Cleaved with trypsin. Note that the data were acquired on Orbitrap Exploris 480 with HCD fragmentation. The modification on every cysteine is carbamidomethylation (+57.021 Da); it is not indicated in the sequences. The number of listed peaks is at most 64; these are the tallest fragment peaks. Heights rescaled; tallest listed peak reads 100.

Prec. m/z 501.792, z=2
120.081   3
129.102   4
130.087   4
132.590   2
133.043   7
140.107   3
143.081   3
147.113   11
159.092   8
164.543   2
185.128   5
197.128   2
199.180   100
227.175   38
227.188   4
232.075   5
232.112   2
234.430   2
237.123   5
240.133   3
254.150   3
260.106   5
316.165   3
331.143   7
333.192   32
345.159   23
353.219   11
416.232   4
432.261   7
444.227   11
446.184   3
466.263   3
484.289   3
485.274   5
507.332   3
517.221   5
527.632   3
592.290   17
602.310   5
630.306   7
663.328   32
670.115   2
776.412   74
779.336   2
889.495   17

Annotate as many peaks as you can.
m/z 147.113: y1+
m/z 333.192: y2+
m/z 432.261: y3+
m/z 592.290: y4+
m/z 663.328: y5+
m/z 776.412: y6+
m/z 889.495: y7+
m/z 227.175: b2+
m/z 129.102: y1-H2O+
m/z 130.087: y1-NH3+
m/z 316.165: y2-NH3+
m/z 199.180: a2+
m/z 185.128: LA internal
m/z 232.075: AC internal
m/z 232.112: CV-CO internal
m/z 260.106: CV internal
m/z 331.143: ACV internal
m/z 345.159: LAC internal
m/z 444.227: LACV internal
m/z 446.184: CVW internal
m/z 517.221: ACVW internal
m/z 133.043: imm(C(cam))
m/z 159.092: imm(W)

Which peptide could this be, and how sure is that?
LLLACVWK (prob. 0.99)

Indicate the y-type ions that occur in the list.
y1, y2, y3, y4, y5, y6 and y7.

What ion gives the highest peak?
m/z 199.180 is assigned as a2+, that is, the first 2 residues (LL), charge 1+, minus CO.

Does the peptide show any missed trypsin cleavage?
No site was missed.